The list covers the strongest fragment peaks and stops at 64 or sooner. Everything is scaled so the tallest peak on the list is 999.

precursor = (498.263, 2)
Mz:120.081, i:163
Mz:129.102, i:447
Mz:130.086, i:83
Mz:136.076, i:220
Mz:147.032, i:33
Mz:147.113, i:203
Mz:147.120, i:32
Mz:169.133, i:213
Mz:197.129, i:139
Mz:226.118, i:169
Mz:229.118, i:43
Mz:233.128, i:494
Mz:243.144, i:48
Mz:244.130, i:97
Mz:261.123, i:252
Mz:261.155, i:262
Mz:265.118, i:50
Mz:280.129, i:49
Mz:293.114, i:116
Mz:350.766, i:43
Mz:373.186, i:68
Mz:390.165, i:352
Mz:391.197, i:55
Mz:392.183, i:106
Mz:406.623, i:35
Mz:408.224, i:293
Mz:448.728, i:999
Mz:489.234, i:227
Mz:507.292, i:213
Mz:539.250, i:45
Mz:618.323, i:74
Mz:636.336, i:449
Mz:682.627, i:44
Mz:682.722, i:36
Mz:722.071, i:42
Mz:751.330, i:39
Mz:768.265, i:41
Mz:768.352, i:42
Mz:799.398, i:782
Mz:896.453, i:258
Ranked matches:
1) VPYEVFNK - 99%
Modified residues: none
Chemical formula: C48H70N10O13
Intensity explained: 91%
Bond coverage: 7 of 7
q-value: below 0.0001
Protein match: E3 ubiquitin-protein transferase MAEA (LOC113507212, A0A7E5WZK1)
Species: Trichoplusia ni
Peak assignments:
Mz:120.081, i:163, id:immonium F
Mz:129.102, i:447, id:y(1)-H2O
Mz:130.086, i:83, id:y(1)-NH3
Mz:136.076, i:220, id:immonium Y
Mz:147.032, i:33, id:unknown
Mz:147.113, i:203, id:y(1)
Mz:147.120, i:32, id:unknown
Mz:169.133, i:213, id:a(2)
Mz:197.129, i:139, id:b(2)
Mz:226.118, i:169, id:unknown
Mz:229.118, i:43, id:internal EV
Mz:233.128, i:494, id:internal PY-CO
Mz:243.144, i:48, id:y(2)-H2O
Mz:244.130, i:97, id:y(2)-NH3
Mz:261.123, i:252, id:internal PY
Mz:261.155, i:262, id:y(2)
Mz:265.118, i:50, id:internal YE-CO
Mz:280.129, i:49, id:unknown
Mz:293.114, i:116, id:internal YE
Mz:350.766, i:43, id:unknown
Mz:373.186, i:68, id:unknown
Mz:390.165, i:352, id:internal PYE
Mz:391.197, i:55, id:y(3)-NH3
Mz:392.183, i:106, id:internal YEV
Mz:406.623, i:35, id:unknown
Mz:408.224, i:293, id:y(3)
Mz:448.728, i:999, id:y(7)^2
Mz:489.234, i:227, id:b(4)
Mz:507.292, i:213, id:y(4)
Mz:539.250, i:45, id:internal YEVF
Mz:618.323, i:74, id:y(5)-H2O
Mz:636.336, i:449, id:y(5)
Mz:682.627, i:44, id:unknown
Mz:682.722, i:36, id:unknown
Mz:722.071, i:42, id:unknown
Mz:751.330, i:39, id:unknown
Mz:768.265, i:41, id:unknown
Mz:768.352, i:42, id:unknown
Mz:799.398, i:782, id:y(6)
Mz:896.453, i:258, id:y(7)

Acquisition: Species of origin: Trichoplusia ni. Sample conditions: strain: High Five cells; material: purified recombinant human UBR4/KCMF1/CALM1 complex with copurified insect proteins; extract: HisTrap affinity and size-exclusion purification. Digested with trypsin. The spectra come from Orbitrap Exploris 480, and fragmentation was by HCD.